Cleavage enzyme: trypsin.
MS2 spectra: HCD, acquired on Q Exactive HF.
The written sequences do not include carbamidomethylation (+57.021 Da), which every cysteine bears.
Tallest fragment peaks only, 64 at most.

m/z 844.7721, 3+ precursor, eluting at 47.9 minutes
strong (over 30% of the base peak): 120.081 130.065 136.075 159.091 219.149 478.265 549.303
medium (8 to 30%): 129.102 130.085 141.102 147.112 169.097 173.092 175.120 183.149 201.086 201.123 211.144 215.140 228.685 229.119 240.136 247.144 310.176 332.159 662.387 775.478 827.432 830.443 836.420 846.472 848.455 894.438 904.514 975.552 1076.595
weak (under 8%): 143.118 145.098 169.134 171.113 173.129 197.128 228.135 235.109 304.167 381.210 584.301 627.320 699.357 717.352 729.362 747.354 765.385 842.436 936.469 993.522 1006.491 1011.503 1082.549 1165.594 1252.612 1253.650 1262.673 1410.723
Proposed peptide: FVGTGATTLYATSWTAELLAPAYK
Reliability: 99%
PTMs: none | Molecular formula: C119H178N26O35 | Calculated mass: 2531.2948 Da | Matched intensity: 74% | Backbone bonds with an ion: 16 of 23 | Neutral mass: 2531.294 Da
Annotation:
120.081  immonium F
129.102  y1-H2O
130.085  y1-NH3
136.075  immonium Y
141.102  int AP-CO
145.098  int AT-CO
147.112  y1
159.091  immonium W
169.097  int AP
173.092  int AT
197.128  int TL-H2O
201.086  int AE
215.140  int TL
219.149  a2
235.109  int YA
240.136  int APA
247.144  b2
304.167  b3
310.176  y2
332.159  int PAY
381.210  y3
478.265  y4
549.303  y5
662.387  y6
717.352  b8-H2O
775.478  y7
830.443  b9-H2O
848.455  b9
904.514  y8
975.552  y9
1011.503  b10
1076.595  y10
1082.549  b11
1165.594  b12-H2O
1252.612  b13-H2O
1262.673  y11